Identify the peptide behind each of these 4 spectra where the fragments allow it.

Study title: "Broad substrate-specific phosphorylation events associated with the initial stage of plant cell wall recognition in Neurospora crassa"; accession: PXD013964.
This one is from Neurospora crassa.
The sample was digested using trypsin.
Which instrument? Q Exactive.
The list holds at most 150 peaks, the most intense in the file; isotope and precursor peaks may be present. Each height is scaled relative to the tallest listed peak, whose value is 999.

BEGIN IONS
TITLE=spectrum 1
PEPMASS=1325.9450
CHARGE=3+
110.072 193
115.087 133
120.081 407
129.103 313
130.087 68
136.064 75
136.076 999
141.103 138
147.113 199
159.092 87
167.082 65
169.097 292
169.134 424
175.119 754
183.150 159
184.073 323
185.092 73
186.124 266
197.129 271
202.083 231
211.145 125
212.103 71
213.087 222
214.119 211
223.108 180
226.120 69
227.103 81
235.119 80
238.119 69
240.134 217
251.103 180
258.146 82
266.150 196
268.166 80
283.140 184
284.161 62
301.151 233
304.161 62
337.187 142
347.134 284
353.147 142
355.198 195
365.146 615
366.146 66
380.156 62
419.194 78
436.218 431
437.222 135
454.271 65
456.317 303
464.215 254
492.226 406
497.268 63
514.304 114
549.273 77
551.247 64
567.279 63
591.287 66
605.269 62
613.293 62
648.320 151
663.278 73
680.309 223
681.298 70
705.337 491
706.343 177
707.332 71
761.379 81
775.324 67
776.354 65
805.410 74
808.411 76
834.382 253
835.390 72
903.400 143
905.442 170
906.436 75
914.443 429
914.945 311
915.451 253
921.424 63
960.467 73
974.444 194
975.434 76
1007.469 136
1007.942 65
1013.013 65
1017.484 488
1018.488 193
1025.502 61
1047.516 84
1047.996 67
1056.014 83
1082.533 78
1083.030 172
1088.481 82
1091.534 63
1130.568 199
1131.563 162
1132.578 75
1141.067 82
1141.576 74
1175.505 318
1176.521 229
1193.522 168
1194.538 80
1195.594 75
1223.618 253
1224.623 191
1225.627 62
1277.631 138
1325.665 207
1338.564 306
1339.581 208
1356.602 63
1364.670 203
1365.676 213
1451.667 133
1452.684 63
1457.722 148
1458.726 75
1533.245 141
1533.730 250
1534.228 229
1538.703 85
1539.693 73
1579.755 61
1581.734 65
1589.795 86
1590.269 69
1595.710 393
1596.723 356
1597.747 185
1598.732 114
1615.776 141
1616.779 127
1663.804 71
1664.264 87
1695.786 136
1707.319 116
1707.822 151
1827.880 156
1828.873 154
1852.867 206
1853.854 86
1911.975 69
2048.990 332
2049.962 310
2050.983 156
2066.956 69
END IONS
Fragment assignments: 175.119 y(1), 304.161 y(2), 492.226 y(4), 591.287 y(5), 648.320 y(6), 705.337 y(7), 834.382 y(8), 775.324 y(14)++, 251.103 b(2), 365.146 b(3), 464.215 b(4), 551.247 b(5), 1223.618 b(11), 1457.722 b(13), 1615.776 b(15), 808.411 b(15)++, 1827.880 b(17), 914.443 b(17)++, 1056.014 b(20)++, 1091.534 b(21)++, 1141.067 b(22)++, 903.400 y(9)-H3PO4, 974.444 y(10)-H3PO4, 1088.481 y(11)-H3PO4, 1175.505 y(12)-H3PO4, 1338.564 y(13)-H3PO4, 1451.667 y(14)-H3PO4, 1538.703 y(15)-H3PO4, 1595.710 y(16)-H3PO4, 1852.867 y(19)-H3PO4, 2048.990 y(21)-H3PO4, 1533.245 y(31)-H3PO4++, 1589.795 y(32)-H3PO4++, 347.134 b(3)-H2O, 680.309 b(6)-H2O, 681.298 b(6)-NH3, 905.442 b(17)-H2O++, 1047.516 b(20)-NH3++, 1082.533 b(21)-H2O++, 1083.030 b(21)-NH3++, 223.108 a(2), 436.218 a(4), 169.134 int PV-CO, 184.073 int SN-H2O, 185.092 int PD-CO, 186.124 int NV-CO, 197.129 int PV, 202.083 int SN, 213.087 int PD, 214.119 int NV, 235.119 int PH, 240.134 int VSA-H2O, 258.146 int VSA, 266.150 int PVS-H2O, 283.140 int SNV-H2O, 284.161 int PVS, 301.151 int SNV, 355.198 int PVSA, 567.279 int PDPVSA, 605.269 int PHGTPD, 110.072 Imm-H, 120.081 Imm-F, 136.076 Imm-Y, 366.146 b(3) 13C, 437.222 a(4) 13C, 706.343 y(7) 13C, 835.390 y(8) 13C, 914.945 b(17)++ 13C, 915.451 b(17)++ 13C2, 1141.576 b(22)++ 13C, 1224.623 b(11) 13C, 1225.627 b(11) 13C2, 1458.726 b(13) 13C, 1596.723 y(16)-H3PO4 13C, 1616.779 b(15) 13C, 1828.873 b(17) 13C
ID: YSNVSFIGAQRPHGTPDPVSAVGSLYSNAS(+79.97)EGGVGMER selected as M+2 (confident, 99%)

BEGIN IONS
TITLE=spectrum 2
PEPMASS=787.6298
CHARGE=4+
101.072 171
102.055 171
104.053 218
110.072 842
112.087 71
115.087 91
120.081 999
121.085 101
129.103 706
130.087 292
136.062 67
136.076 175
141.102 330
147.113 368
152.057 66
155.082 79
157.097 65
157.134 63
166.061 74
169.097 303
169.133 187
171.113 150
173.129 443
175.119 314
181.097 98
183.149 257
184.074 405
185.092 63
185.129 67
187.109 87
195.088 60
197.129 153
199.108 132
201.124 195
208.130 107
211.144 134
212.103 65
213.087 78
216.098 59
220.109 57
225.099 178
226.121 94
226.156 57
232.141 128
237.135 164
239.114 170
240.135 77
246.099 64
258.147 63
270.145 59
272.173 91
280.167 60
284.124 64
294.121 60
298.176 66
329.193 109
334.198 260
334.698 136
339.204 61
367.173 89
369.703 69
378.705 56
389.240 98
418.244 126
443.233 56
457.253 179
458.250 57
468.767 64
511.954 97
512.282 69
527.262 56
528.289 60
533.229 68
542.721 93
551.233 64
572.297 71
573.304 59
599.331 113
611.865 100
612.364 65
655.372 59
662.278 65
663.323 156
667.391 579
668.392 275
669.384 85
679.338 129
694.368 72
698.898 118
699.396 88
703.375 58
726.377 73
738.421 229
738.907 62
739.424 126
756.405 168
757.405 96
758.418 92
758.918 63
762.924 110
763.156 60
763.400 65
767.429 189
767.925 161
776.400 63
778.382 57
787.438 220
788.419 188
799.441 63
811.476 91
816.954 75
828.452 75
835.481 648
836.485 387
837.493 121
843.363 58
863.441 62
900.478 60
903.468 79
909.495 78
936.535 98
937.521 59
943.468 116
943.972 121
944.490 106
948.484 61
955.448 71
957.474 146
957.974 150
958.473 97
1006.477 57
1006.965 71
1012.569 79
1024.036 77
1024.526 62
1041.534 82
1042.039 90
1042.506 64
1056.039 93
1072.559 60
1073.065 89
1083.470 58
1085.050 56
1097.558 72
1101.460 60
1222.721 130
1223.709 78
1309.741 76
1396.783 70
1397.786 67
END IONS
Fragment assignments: 147.113 y(1), 389.240 y(3), 828.452 y(7), 1012.569 y(9), 1222.721 y(11), 611.865 y(11)++, 1309.741 y(12), 655.372 y(12)++, 1396.783 y(13), 698.898 y(13)++, 767.429 y(14)++, 511.954 y(14)+++, 816.954 y(15)++, 129.103 y(1)-H2O, 130.087 y(1)-NH3, 258.147 y(2)-H2O, 758.418 y(14)-H2O++, 527.262 b(5)-H3PO4, 843.363 b(9)-H3PO4, 1101.460 b(12)-H3PO4, 551.233 b(12)-H3PO4++, 102.055 Imm-E, 104.053 Imm-M, 110.072 Imm-H, 112.087 Imm-R-NH3, 612.364 y(11)++ 13C, 699.396 y(13)++ 13C, 758.918 y(14)-H2O++ 13C, 767.925 y(14)++ 13C, 1397.786 y(13) 13C
ID: S(+79.97)DSVRGGSDNGSMALVHSSPIALARPDLEK selected as M+1 (possible, 40%) / SDS(+79.97)VRGGSDNGSMALVHSSPIALARPDLEK selected as M+1 (unlikely, 25%) / SDSVRGGS(+79.97)DNGSMALVHSSPIALARPDLEK selected as M+1 (unlikely, 15%) / SDSVRGGSDNGS(+79.97)MALVHSSPIALARPDLEK selected as M+1 (unlikely, 5%)
Too few site-determining ions to place the modification firmly.

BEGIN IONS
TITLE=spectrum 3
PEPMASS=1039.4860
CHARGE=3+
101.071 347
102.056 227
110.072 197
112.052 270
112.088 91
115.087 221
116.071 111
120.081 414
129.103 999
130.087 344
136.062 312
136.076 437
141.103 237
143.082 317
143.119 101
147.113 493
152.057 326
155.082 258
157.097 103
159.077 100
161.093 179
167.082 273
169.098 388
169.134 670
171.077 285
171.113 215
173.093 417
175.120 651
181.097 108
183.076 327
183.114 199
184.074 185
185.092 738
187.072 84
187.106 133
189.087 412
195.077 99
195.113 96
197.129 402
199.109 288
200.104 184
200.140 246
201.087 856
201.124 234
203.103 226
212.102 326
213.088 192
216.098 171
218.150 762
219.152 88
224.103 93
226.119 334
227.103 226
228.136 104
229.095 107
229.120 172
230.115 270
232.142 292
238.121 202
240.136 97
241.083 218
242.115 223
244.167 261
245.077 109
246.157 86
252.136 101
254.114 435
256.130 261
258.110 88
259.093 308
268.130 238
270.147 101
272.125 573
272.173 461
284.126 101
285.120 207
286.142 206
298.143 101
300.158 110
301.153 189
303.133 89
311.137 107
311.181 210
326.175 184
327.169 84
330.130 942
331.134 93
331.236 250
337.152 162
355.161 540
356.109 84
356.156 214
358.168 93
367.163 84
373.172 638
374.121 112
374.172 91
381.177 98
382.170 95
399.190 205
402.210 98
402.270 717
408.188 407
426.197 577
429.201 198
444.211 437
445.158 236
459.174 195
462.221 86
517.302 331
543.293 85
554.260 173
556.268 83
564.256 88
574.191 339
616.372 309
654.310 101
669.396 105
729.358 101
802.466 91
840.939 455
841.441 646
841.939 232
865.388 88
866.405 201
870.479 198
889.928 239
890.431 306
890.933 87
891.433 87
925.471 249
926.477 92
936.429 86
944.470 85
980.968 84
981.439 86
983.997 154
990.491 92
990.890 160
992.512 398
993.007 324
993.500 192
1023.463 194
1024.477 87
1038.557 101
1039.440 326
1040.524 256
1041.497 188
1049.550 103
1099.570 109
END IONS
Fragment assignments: 147.113 y(1), 218.150 y(2), 331.236 y(3), 402.270 y(4), 517.302 y(5), 616.372 y(6), 802.466 y(8), 1041.497 y(20)++, 189.087 b(2), 462.221 b(5), 1023.463 b(20)++, 129.103 y(1)-H2O, 130.087 y(1)-NH3, 200.140 y(2)-H2O, 201.124 y(2)-NH3, 992.512 y(20)-H3PO4++, 171.077 b(2)-H2O, 272.125 b(3)-H2O, 373.172 b(4)-H2O, 444.211 b(5)-H2O, 161.093 a(2), 268.130 int PTS-H2O, 286.142 int PTS, 300.158 int DAI, 301.153 int TAQ, 311.181 int PGR, 101.071 Imm-Q, 112.088 Imm-R-NH3, 219.152 y(2) 13C, 374.172 b(4)-H2O 13C, 993.007 y(20)-H3PO4++ 13C, 993.500 y(20)-H3PO4++ 13C2
ID: STTTAQTDDLPGRPTSNSSQS(+79.97)TSVVDAIAK selected as M+1 (unlikely, 30%) / STTTAQTDDLPGRPTSNSSQST(+79.97)SVVDAIAK selected as M+1 (unlikely, 20%) / STTTAQTDDLPGRPTSNSSQSTS(+79.97)VVDAIAK selected as M+1 (unlikely, 20%) / STTTAQTDDLPGRPTSNSS(+79.97)QSTSVVDAIAK selected as M+1 (unlikely, 10%)
Too few site-determining ions to place the modification firmly.

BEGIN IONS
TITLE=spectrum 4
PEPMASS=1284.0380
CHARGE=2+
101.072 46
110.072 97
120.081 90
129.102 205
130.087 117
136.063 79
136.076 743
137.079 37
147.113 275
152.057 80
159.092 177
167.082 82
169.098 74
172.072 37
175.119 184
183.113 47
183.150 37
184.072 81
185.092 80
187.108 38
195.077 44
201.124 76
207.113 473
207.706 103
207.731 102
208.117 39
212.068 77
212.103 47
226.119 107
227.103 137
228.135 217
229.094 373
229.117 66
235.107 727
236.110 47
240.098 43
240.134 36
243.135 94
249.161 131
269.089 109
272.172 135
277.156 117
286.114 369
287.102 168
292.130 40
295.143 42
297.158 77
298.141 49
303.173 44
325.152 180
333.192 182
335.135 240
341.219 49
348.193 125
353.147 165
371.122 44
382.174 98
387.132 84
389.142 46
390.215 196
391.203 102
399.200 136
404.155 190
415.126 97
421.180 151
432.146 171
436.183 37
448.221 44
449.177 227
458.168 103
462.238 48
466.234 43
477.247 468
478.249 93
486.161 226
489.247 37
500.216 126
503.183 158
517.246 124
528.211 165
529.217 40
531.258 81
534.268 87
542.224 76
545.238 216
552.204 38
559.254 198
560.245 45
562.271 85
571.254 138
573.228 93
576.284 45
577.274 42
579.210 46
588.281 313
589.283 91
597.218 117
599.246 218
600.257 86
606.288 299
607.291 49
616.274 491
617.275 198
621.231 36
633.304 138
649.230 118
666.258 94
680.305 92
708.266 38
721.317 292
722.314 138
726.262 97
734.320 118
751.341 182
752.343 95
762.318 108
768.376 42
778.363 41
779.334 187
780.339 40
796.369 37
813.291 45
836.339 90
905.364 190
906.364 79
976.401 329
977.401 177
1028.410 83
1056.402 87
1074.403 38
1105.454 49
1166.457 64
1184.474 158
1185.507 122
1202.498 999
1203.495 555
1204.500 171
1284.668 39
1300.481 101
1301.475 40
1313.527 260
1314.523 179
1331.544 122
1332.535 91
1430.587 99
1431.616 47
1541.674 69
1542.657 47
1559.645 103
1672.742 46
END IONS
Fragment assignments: 147.113 y(1), 333.192 y(2), 390.215 y(3), 477.247 y(4), 606.288 y(5), 721.317 y(6), 836.339 y(7), 1300.481 y(11), 235.107 b(2), 348.193 b(3), 462.238 b(4), 576.284 b(5), 633.304 b(6), 796.369 b(7), 129.102 y(1)-H2O, 130.087 y(1)-NH3, 588.281 y(5)-H2O, 905.364 y(8)-H3PO4, 976.401 y(9)-H3PO4, 1105.454 y(10)-H3PO4, 1202.498 y(11)-H3PO4, 1331.544 y(12)-H3PO4, 1430.587 y(13)-H3PO4, 1559.645 y(14)-H3PO4, 1672.742 y(15)-H3PO4, 559.254 b(5)-NH3, 616.274 b(6)-NH3, 778.363 b(7)-H2O, 779.334 b(7)-NH3, 207.113 a(2), 172.072 int NG, 201.124 int EV-CO, 227.103 int EP, 228.135 int IN, 229.094 int NN, 229.117 int EV, 243.135 int IE, 249.161 int YI-CO, 277.156 int YI, 286.114 int NNG, 298.141 int PEA, 335.135 int NGY, 399.200 int INNG, 448.221 int NGYI, 449.177 int NNGY, 136.076 Imm-Y, 159.092 Imm-W, 137.079 Imm-Y 13C, 208.117 a(2) 13C, 236.110 b(2) 13C, 478.249 y(4) 13C, 589.283 y(5)-H2O 13C, 607.291 y(5) 13C, 617.275 b(6)-NH3 13C, 722.314 y(6) 13C, 780.339 b(7)-NH3 13C, 906.364 y(8)-H3PO4 13C, 977.401 y(9)-H3PO4 13C, 1203.495 y(11)-H3PO4 13C, 1204.500 y(11)-H3PO4 13C2, 1301.475 y(11) 13C
ID: AYINNGYIEVEPEAS(+79.97)DDESGWK selected as M+1 (confident, 99%)